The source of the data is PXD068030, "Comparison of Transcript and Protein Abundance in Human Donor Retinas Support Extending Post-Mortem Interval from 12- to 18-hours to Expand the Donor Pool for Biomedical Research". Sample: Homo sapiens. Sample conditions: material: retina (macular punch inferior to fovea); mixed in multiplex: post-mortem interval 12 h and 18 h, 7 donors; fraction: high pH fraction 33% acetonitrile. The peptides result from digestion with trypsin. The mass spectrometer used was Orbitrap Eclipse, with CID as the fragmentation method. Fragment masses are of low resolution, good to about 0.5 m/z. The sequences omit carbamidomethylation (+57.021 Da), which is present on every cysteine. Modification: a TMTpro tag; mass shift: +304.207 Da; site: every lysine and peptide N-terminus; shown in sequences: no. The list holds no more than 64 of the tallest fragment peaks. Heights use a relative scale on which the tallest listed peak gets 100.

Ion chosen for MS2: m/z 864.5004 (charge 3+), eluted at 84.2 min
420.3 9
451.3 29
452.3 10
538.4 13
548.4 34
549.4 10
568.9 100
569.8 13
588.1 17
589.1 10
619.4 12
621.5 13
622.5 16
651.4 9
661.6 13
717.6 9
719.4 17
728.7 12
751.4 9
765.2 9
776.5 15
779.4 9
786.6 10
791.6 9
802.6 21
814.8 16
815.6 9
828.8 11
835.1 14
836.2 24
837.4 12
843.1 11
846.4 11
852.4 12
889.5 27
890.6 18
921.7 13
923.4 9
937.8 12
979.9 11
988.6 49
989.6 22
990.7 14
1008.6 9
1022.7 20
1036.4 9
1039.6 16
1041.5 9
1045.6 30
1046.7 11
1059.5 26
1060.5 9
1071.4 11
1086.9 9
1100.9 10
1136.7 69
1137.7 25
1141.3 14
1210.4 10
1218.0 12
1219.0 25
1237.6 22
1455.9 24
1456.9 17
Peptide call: DWLGIVGPVLTPPQEHPK [secure, 99%]
Calculated mass: 2590.4768 Da; Precursor error: +1.0 ppm; Backbone bonds with an ion: 11 of 17; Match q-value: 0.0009; Species: Homo sapiens; Residues whose order the peaks leave open: W2-L3, I5-V6, P8-V9, P13-H16
Assigned peaks:
ion	m/z
b1	420.3
y1	451.3
y1+i	452.3
y2	548.4
y2+i	549.4
y7^2	568.9
b9^2	621.5
b3	719.4
b11^2	728.7
b4	776.5
y12^2	802.6
b5 or b14^2	889.5
b6	988.6
b6+i	989.6
b16^2	1022.7
y6	1039.6
b7	1045.6
b7+i	1046.7
b17^2	1071.4
y17^2	1086.9
y7	1136.7
y7+i	1137.7
y8	1237.6
b11	1455.9
b11+i	1456.9